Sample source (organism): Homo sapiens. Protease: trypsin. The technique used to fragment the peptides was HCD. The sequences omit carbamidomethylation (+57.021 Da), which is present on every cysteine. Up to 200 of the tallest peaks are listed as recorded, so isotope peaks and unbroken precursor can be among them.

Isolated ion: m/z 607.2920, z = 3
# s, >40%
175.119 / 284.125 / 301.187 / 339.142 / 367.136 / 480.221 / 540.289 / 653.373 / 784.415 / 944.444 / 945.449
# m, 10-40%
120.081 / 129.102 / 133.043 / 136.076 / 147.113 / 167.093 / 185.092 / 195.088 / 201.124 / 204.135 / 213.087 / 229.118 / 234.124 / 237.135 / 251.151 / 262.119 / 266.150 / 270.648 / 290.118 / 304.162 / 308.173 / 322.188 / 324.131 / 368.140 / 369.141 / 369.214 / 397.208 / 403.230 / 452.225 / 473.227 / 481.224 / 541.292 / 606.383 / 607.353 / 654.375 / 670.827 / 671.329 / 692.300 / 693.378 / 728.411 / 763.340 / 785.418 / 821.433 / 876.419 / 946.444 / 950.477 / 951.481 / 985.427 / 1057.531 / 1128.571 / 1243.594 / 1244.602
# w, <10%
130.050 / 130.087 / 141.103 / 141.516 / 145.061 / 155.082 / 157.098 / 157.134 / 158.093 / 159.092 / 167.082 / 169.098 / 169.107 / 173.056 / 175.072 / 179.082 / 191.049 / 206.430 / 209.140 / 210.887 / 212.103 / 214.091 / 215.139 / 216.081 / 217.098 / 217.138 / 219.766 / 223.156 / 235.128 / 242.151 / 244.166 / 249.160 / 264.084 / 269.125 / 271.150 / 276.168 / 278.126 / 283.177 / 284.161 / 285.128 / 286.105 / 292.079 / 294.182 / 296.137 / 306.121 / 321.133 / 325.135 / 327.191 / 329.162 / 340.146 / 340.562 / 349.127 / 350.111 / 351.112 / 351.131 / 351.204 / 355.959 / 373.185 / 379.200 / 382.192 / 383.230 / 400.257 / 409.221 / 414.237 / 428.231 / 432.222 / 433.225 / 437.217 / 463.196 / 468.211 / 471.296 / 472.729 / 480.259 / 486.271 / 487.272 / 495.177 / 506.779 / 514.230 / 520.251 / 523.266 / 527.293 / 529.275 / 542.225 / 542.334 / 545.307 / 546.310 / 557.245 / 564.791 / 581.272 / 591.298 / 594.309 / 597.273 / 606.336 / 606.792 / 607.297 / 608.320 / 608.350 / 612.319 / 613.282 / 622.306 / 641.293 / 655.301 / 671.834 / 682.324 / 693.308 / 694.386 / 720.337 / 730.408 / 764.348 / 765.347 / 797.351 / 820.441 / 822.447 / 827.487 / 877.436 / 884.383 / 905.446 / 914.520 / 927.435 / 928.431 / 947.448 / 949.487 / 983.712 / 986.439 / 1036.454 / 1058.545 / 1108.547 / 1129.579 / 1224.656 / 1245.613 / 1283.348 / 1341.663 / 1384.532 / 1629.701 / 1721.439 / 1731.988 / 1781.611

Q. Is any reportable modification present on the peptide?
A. Yes, list carbamylation on the N-terminus.

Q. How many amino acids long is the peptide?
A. 15 amino acid residues.

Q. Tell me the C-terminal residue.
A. Arginine, i.e. R.

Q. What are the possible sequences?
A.
  [Carbamyl]-EGHLPDAICMIHVER (0.99)

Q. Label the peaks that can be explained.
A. 367.136 -> b3, 944.444 -> y7, 540.289 -> y4, 480.221 -> b4, 284.125 -> internal-PDA, 175.119 -> y1, 339.142 -> a3, 945.449 -> y7 isotope, 653.373 -> y5, 784.415 -> y6, 213.087 -> internal-PD, 201.124 -> internal-VE-CO, 403.230 -> y3, 133.043 -> imm C(cam), 763.340 -> b7, 195.088 -> internal-GH, 270.648 -> y4++, 541.292 -> y4 isotope, 670.827 -> y11++, 946.444 -> y7 2nd isotope, 692.300 -> b6, 452.225 -> a4, 185.092 -> internal-PD-CO, 167.093 -> internal-GH-CO, 251.151 -> internal-HL, 481.224 -> b4 isotope, 785.418 -> y6 isotope, 397.208 -> internal-LPDA, 1243.594 -> y10, 308.173 -> internal-GHL, 654.375 -> y5 isotope, 1128.571 -> y9, 304.162 -> y2, 1057.531 -> y8, 671.329 -> y11++ isotope, 876.419 -> b8, 368.140 -> b3 isotope, 237.135 -> internal-HV, 229.118 -> internal-VE, 1244.602 -> y10 isotope, 1129.579 -> y9 isotope, 472.729 -> y7++, 764.348 -> b7 isotope, 223.156 -> internal-HL-CO, 271.150 -> y4++ isotope, 523.266 -> y4-NH3, 340.146 -> a3 isotope, 1245.613 -> y10 2nd isotope, 671.834 -> y11++ 2nd isotope, 327.191 -> y5++, 173.056 -> b1, 564.791 -> y9++, 542.225 -> internal-CMIH, 158.093 -> y1-NH3, 285.128 -> internal-PDA isotope, 145.061 -> a1, 382.192 -> internal-MIH, 209.140 -> internal-HV-CO, 349.127 -> b3-H2O, 765.347 -> b7 2nd isotope, 1036.454 -> b9, 693.308 -> b6 isotope, 622.306 -> y10++, 214.091 -> internal-PD isotope, 947.448 -> y7 3rd isotope, 292.079 -> internal-CM, 264.084 -> internal-CM-CO

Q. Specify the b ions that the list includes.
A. b1, b3, b4, b6, b7, b8 and b9.